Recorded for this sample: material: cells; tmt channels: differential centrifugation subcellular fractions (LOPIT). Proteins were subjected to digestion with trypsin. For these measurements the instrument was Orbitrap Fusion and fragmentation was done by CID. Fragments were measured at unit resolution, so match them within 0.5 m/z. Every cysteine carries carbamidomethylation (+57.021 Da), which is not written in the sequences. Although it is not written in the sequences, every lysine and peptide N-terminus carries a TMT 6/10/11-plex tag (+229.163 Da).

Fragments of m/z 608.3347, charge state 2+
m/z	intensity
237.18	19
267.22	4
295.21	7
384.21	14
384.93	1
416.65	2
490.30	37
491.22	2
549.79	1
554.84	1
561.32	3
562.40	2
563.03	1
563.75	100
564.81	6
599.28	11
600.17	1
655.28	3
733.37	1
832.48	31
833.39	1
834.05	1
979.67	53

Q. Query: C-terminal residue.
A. Alanine (A).

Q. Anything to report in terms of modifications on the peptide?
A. No reportable modification.

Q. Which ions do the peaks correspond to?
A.
237.18,y2
384.21,y3
655.28,y6
490.30,b2
561.32,b3
733.37,b5
832.48,b6
979.67,b7
599.28,parent-H2O^2+
491.22,b2 13C
833.39,b6 13C

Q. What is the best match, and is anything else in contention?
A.
1) FIADGVFFA | firm

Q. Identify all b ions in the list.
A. b2, b3, b5, b6 and b7.